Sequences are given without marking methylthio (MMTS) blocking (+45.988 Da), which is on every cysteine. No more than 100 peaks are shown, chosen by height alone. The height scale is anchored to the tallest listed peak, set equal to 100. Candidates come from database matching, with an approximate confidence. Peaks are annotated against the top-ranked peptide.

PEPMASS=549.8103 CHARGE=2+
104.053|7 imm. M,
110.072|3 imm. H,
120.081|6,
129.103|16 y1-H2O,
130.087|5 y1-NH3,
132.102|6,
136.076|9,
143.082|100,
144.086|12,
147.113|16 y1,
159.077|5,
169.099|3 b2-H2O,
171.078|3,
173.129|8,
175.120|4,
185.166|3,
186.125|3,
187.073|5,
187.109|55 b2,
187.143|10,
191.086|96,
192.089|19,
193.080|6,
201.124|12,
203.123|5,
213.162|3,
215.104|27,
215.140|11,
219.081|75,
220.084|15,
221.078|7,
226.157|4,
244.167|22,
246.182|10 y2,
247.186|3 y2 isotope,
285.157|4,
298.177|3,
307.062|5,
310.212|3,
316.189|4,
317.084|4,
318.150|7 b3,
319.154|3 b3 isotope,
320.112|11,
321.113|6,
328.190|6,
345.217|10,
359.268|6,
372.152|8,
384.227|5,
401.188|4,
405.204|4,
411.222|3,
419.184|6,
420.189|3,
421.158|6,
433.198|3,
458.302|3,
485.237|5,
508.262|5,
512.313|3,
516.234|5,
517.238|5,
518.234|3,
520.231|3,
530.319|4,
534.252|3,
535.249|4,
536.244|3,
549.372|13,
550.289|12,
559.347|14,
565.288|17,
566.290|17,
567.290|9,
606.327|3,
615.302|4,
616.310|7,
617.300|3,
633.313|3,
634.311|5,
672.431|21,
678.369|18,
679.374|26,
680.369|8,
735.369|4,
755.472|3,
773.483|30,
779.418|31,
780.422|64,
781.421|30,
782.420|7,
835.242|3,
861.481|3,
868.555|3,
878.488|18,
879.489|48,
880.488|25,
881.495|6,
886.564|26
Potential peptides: {"SVMHLERVK": "85%", "anything else": "15%"}
Chemical formula: C47H83N15O13S | Calculated monoisotopic mass: 1097.6015 Da | Share of listed intensity explained: 11% | Protein match: AAA ATPase (SAP1, A6ZQZ7) | Residues whose order the peaks leave open: S1-V2, H4-R7

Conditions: The material is from Saccharomyces cerevisiae. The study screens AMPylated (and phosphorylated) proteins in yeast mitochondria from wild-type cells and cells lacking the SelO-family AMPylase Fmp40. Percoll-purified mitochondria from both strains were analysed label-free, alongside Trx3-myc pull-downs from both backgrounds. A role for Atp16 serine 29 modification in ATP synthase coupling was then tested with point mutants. Recorded for this sample: material: mitochondria; method: Orbitrap Exploris 480, DDA positive mode. The enzyme used for digestion was trypsin.